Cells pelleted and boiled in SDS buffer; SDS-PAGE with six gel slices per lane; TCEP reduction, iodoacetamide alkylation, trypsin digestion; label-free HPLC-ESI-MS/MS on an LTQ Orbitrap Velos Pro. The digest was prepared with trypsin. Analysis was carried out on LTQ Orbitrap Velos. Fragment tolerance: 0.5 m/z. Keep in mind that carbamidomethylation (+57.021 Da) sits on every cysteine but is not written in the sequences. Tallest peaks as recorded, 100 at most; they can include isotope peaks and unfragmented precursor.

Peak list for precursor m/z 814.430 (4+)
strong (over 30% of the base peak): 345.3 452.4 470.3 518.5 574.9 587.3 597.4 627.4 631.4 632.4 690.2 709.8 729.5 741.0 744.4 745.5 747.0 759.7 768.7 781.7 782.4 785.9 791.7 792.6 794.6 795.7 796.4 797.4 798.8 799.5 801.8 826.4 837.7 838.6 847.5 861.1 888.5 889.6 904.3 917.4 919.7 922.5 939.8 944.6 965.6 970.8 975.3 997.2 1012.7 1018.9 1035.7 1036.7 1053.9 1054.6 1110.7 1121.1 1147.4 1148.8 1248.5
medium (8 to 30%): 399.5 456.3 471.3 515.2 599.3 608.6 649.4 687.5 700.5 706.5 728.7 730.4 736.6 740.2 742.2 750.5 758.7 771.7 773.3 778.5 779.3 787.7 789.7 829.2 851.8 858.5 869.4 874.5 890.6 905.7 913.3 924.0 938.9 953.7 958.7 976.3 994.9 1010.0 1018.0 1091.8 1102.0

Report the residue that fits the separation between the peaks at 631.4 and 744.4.
A residue mass of 113.1, that of leucine or isoleucine (L/I), matches the observed gap of 113.0.

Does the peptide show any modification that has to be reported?
No modifications to list.

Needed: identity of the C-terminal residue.
Arginine [R].

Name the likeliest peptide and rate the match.
#1 ALITAPELLILDDTTSAVDAGTEAEINTALGR (almost certain)

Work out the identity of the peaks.
  345.3 y3
  470.3 b5
  471.3 b5 M+1
  631.4 y6
  632.4 y6 M+1
  744.4 y7
  794.6 y16(2+)
  888.5 y18(2+)
  919.7 b18(2+)
  922.5 b9
  938.9 y19(2+)
  944.6 y9
  1012.7 b20(2+)
  1035.7 b10
  1053.9 y21(2+)
  1091.8 b22(2+)
  1110.7 y22(2+)
  1148.8 b11

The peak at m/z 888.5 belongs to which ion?
You are looking at y18(2+) at m/z 888.5, which corresponds to the last 18 residues (TSAVDAGTEAEINTALGR), charge 2+.